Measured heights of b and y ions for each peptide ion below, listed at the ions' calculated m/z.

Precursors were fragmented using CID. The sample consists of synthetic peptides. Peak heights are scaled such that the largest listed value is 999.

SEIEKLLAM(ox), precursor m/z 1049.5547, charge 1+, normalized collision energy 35
330.166 27 b3
350.174 3 y3
459.209 122 b4
463.258 17 y4
587.304 132 b5
591.353 82 y5
700.388 588 b6
720.396 47 y6
813.472 785 b7
833.480 60 y7
884.509 999 b8
962.523 2 y8

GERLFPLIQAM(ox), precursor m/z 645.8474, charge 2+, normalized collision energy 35
187.071 1 b2
237.090 151 y2
343.172 30 b3
350.692 1 b6(2+)
365.149 339 y3
407.235 2 b7(2+)
456.257 78 b4
463.777 10 b8(2+)
478.233 129 y4
527.806 59 b9(2+)
552.815 15 y9(2+)
563.324 242 b10(2+)
591.317 22 y5
603.325 999 b5
617.337 18 y10(2+)
688.370 934 y6
700.378 24 b6
813.462 184 b7
835.438 81 y7
926.546 897 b8
948.522 25 y8
1054.604 340 b9
1104.623 2 y9
1125.641 183 b10

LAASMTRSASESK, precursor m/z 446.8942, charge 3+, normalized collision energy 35
147.113 1 y1
182.097 1 y3(2+)
185.128 95 b2
234.145 27 y2
256.166 11 b3
261.132 1 y5(2+)
304.648 2 y6(2+)
343.198 6 b4
363.187 1 y3
366.197 7 b7(2+)
382.698 5 y7(2+)
409.713 5 b8(2+)
433.222 19 y8(2+)
450.219 1 y4
474.238 3 b5
498.743 37 y9(2+)
521.257 3 y5
542.259 110 y10(2+)
553.269 9 b11(2+)
575.286 2 b6
577.777 999 y11(2+)
596.785 4 b12(2+)
608.289 8 y6
613.296 296 y12(2+)
731.387 1 b7
764.390 1 y7
818.419 1 b8
865.437 1 y8
889.456 1 b9
976.488 1 b10

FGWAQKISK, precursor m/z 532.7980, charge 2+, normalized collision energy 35
205.097 71 b2
234.145 249 y2
302.195 4 y5(2+)
337.713 9 y6(2+)
347.229 178 y3
391.176 284 b3
416.229 12 b7(2+)
430.753 999 y7(2+)
459.264 737 y8(2+)
459.745 737 b8(2+)
462.214 176 b4
475.324 201 y4
590.272 105 b5
603.382 339 y5
674.420 906 y6
718.367 98 b6
831.451 438 b7
860.499 220 y7
917.520 110 y8
918.483 288 b8